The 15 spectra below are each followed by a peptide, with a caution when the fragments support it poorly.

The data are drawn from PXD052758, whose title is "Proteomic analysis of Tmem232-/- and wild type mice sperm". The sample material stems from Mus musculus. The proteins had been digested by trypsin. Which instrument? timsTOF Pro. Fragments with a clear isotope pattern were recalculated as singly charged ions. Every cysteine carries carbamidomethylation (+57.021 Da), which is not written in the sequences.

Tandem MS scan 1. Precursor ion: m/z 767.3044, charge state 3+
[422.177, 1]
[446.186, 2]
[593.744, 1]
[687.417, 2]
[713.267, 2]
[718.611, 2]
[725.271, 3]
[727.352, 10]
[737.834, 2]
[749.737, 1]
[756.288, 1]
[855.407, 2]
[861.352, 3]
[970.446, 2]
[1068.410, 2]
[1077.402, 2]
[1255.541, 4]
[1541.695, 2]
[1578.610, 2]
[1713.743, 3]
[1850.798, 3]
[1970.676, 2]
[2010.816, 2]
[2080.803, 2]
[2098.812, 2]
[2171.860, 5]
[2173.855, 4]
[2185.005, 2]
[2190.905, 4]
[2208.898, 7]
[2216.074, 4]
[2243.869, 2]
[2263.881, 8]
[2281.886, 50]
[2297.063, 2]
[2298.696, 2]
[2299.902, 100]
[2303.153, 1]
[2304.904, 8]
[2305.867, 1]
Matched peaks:
mz,ion
2299.902,parent
1850.798,y16
1713.743,y15
2010.816,y17
687.417,y6
1541.695,y13
1077.402,b18++
593.744,y10++
749.737,b12++
Candidate sequences:
1. ECCHGDLLECADDRAELAK with a calcium ion in place of two protons (+37.947 Da) (unlocalised) | tentative

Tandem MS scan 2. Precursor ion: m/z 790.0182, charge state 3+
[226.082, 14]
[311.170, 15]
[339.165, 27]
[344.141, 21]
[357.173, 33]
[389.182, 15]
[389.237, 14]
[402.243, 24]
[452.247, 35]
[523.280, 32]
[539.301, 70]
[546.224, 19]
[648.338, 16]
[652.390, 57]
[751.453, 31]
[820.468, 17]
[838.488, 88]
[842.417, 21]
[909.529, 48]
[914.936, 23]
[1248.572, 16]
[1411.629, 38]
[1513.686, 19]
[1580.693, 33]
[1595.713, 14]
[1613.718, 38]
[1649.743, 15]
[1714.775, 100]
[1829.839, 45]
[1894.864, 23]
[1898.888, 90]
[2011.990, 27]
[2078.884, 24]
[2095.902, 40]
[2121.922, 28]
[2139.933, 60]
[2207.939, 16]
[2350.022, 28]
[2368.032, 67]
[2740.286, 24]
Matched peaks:
mz,ion
838.488,y7
539.301,y4
2368.032,parent
2139.933,y18
652.390,y5
909.529,y8
357.173,int LNE
751.453,y6
2121.922,y18-H2O
339.165,int LNE-H2O
402.243,y3
344.141,b3
820.468,y7-H2O
Candidate sequences:
1. VEDM[Oxidation]AELTCLNEASVLHNLR, carrying a calcium ion in place of two protons (+37.947 Da) at an undetermined site | tentative

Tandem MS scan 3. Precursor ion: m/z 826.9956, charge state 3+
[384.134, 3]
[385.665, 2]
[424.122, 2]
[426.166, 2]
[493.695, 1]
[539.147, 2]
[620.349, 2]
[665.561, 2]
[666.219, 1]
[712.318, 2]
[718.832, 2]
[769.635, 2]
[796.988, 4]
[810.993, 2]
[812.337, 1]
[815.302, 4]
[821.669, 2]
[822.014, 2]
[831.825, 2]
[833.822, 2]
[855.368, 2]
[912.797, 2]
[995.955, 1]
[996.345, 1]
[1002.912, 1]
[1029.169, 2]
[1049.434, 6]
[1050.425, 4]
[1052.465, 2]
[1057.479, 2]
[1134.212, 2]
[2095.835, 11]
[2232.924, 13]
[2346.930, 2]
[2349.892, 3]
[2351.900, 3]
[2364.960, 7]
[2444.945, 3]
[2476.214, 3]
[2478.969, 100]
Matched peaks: nothing assigned
Candidate sequences: unknown

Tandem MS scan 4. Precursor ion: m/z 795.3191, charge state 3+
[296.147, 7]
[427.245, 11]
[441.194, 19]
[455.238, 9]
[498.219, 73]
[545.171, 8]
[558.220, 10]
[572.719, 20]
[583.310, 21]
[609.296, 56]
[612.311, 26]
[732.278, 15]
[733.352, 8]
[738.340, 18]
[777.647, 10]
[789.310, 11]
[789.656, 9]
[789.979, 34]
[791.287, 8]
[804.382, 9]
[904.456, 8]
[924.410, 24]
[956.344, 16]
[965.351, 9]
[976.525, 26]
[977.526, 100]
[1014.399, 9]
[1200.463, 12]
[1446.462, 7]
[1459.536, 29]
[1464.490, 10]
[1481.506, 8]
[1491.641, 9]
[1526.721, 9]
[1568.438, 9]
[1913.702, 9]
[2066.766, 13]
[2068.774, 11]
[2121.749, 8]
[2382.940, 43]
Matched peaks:
mz,ion
609.296,y5
924.410,y8
738.340,y6
956.344,y16-H2O++
2066.766,y17
1200.463,y10
427.245,a4
789.310,parent-H2O+++
1464.490,y13-NH3
455.238,b4
804.382,b6
965.351,y16++
789.656,parent-NH3+++
1481.506,y13
296.147,y5-H2O++
Candidate sequences:
1. AFVHWYVGEGM[Oxidation]EEGEFSEAR plus a calcium ion in place of two protons (+37.947 Da), site not determined | tentative

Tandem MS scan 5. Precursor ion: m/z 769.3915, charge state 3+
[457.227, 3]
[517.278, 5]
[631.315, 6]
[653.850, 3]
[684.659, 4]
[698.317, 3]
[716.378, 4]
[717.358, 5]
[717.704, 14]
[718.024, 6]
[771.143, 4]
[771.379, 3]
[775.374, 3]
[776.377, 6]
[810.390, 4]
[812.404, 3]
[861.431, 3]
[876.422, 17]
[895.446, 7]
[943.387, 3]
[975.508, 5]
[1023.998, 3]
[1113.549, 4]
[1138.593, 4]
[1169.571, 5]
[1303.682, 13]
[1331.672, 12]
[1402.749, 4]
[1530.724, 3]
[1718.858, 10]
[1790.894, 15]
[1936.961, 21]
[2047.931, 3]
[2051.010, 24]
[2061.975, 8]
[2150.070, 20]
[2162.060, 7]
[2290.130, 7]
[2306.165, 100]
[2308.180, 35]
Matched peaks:
mz,ion
2306.165,parent
2051.010,y20
1936.961,y19
2150.070,y21
876.422,y9
1303.682,a13
1331.672,b13
1718.858,y17
895.446,y18++
631.315,y6
517.278,b5
975.508,y10
1169.571,y12
717.358,y21+++
810.390,y16++
775.374,y8
1023.998,b21++
Candidate sequences:
1. GVVNFAVVITDGHVTGSPCGGIK + a sodium ion in place of a proton (+21.982 Da) (site open) | good

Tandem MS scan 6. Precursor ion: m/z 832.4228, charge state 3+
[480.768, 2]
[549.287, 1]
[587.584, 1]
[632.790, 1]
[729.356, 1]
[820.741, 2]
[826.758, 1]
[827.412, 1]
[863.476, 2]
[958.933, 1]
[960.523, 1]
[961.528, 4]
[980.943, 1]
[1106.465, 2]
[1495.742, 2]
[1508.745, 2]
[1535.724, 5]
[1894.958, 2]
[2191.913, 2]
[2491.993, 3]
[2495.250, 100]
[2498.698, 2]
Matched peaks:
mz,ion
2495.250,parent
1535.724,b17
480.768,y10++
863.476,y9
826.758,parent-NH3+++
549.287,y11++
960.523,y10
Candidate sequences:
1. GPVGPHGPPGKDGTSGHPGPIGPP[Oxidation]GPR | speculative

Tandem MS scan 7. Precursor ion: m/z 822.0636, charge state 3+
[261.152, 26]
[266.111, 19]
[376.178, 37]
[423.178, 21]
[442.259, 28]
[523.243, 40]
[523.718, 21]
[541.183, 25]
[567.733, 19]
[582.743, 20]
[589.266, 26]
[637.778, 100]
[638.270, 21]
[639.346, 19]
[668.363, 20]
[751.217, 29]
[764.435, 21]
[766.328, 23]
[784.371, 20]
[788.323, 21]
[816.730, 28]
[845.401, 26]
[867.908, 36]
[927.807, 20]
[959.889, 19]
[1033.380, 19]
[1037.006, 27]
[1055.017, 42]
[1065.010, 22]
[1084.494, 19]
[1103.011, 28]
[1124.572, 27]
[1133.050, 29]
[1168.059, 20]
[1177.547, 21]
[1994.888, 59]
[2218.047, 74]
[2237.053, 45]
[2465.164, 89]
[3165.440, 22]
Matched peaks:
mz,ion
637.778,b10++
2218.047,y18-H2O
1994.888,y16
523.243,y4
376.178,y3
261.152,y2
1033.380,b8
Candidate sequences:
1. IDQLECDHQLIQEALIFDNK with a sodium ion in place of a proton (+21.982 Da); the site is not settled | tentative

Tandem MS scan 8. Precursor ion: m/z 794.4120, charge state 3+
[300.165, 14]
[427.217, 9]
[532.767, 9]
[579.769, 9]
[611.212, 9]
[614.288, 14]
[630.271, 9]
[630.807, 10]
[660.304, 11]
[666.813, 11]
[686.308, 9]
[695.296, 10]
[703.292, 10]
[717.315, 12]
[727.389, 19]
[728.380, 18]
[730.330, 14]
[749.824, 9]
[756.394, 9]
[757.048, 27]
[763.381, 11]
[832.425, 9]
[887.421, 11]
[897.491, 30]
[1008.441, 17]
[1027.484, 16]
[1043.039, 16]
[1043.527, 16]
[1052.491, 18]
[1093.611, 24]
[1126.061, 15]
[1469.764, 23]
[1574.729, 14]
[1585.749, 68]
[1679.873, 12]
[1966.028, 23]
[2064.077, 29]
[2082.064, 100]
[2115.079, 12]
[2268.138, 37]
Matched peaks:
mz,ion
2082.064,y19
2268.138,y20
897.491,y8
2064.077,y19-H2O
1093.611,y10
727.389,y6
1126.061,y20-NH3++
300.165,b2
614.288,y5
1679.873,y15
Candidate sequences:
1. IWN[Deamidated]SSLQSNKEPVGILTSNHR | tentative
2. IWNSSLQSN[Deamidated]KEPVGILTSNHR | speculative

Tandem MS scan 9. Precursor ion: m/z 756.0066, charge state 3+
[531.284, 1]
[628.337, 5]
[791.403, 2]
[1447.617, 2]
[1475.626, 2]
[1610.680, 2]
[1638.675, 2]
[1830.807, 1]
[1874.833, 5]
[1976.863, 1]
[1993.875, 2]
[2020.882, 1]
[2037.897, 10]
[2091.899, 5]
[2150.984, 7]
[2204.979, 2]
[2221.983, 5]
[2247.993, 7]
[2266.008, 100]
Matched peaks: nothing assigned
Candidate sequences: none found

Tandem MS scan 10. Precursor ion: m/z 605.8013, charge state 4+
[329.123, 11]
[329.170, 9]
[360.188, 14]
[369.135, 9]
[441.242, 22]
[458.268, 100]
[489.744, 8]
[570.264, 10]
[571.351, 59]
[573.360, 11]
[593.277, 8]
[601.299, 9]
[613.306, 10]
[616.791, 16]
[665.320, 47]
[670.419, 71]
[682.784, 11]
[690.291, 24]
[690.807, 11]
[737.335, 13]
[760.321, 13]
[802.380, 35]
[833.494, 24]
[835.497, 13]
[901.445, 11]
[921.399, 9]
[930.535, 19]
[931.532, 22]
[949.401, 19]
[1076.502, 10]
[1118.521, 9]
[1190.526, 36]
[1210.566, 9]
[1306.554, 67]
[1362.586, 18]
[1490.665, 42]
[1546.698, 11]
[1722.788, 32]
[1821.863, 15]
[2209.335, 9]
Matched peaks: nothing assigned
Candidate sequences: unassigned

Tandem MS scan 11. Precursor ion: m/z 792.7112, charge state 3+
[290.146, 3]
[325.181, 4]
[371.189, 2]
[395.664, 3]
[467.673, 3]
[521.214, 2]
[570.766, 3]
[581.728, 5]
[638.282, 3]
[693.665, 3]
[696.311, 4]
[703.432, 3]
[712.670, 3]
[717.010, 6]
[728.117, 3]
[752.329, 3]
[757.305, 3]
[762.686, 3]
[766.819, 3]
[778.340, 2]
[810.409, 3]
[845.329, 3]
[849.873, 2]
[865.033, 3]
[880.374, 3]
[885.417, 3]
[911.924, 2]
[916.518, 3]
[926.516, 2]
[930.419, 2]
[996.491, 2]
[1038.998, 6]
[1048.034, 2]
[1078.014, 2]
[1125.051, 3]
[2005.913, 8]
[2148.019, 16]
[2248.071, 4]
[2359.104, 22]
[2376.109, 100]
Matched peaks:
mz,ion
2376.109,parent
2148.019,y20
2005.913,y18
1038.998,y19++
916.518,y8
885.417,y16-H2O++
570.766,y10++
371.189,b4
Candidate sequences:
1. EVAAFAQFGSDLDAATQQLLSR, carrying a potassium ion in place of a proton (+37.956 Da) at an undetermined site | speculative

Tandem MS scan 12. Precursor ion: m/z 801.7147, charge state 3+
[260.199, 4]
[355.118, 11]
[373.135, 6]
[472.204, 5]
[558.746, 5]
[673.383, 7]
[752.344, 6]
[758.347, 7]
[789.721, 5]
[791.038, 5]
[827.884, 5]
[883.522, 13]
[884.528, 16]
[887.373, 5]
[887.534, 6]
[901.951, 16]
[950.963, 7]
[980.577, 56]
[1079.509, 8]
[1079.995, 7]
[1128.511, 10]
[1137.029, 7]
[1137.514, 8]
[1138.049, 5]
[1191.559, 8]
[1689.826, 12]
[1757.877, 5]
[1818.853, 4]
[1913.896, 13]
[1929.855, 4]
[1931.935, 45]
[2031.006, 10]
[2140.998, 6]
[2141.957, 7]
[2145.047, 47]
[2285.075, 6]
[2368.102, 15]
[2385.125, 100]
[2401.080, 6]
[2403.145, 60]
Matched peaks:
mz,ion
2403.145,parent
2145.047,y18
1931.935,y16
901.951,y15++
1689.826,y14
2031.006,y17
1079.509,b18++
373.135,b3
472.204,b4
Candidate sequences:
1. EENVEIHQTLDQTLLELNNL + a calcium ion in place of two protons (+37.947 Da) (site open) | tentative

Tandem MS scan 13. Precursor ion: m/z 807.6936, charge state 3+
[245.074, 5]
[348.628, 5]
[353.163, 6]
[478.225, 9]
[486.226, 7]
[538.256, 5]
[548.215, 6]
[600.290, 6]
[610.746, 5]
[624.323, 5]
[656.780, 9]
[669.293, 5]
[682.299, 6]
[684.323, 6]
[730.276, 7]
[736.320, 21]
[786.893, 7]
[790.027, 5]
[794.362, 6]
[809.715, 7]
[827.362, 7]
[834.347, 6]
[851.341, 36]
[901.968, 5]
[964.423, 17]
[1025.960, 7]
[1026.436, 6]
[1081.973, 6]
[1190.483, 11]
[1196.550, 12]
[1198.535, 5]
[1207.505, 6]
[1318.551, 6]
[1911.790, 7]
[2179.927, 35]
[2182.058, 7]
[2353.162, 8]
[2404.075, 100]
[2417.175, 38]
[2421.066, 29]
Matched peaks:
mz,ion
851.341,y7
2179.927,y18
2421.066,parent
736.320,y6
964.423,y8
1196.550,b10-H2O
1190.483,y10-NH3
478.225,y4
656.780,b11-NH3++
486.226,b4
1025.960,y17++
1318.551,y11-NH3
1207.505,y10
1081.973,y18-NH3++
Candidate sequences:
1. QLEDERN[Deamidated]SLQDQLDEEMEAK | tentative
2. QLEDERNSLQ[Deamidated]DQLDEEMEAK | speculative
3. QLEDER[Deamidated]NSLQDQLDEEMEAK | speculative

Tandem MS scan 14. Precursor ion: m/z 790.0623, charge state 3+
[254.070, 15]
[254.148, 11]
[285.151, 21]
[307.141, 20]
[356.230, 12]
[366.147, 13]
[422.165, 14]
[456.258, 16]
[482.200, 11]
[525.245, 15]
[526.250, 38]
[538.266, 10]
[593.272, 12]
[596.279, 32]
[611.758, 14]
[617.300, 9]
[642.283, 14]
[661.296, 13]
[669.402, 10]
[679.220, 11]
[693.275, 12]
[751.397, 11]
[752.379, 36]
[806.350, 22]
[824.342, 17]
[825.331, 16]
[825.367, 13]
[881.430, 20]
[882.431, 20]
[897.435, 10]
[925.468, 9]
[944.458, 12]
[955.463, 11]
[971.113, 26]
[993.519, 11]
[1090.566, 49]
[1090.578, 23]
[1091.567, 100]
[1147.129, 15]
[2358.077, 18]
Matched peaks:
mz,ion
1090.566,y11
752.379,y7
596.279,y5
806.350,b8-H2O
307.141,y2
824.342,b8
525.245,y4
482.200,b4
993.519,y10
Candidate sequences:
1. NFYGGN[Deamidated]GIVGAQVPLGAGVAFACK | good
Intensity explained: 28%; Backbone bonds with an ion: 8 of 23

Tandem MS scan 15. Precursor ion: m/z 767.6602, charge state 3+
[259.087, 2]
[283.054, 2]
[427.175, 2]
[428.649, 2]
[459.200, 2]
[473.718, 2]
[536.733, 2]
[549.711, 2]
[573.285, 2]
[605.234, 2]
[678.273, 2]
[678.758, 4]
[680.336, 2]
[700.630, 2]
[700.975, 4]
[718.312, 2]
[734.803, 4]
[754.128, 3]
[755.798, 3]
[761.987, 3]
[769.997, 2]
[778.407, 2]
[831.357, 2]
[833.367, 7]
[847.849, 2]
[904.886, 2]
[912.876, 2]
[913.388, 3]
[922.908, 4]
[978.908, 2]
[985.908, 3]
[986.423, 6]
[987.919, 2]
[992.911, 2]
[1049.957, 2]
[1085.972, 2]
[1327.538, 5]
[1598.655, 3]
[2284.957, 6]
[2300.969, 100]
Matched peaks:
mz,ion
2300.969,parent
833.367,y7
1598.655,y13
761.987,parent-NH3+++
985.908,y16++
913.388,y15-NH3++
459.200,b4
1049.957,y17++
912.876,y15-H2O++
847.849,y14-NH3++
473.718,y8++
Candidate sequences:
1. MAQQMLDLEEQLEEEEAAR and a calcium ion in place of two protons (+37.947 Da), position not fixed by the fragments | tentative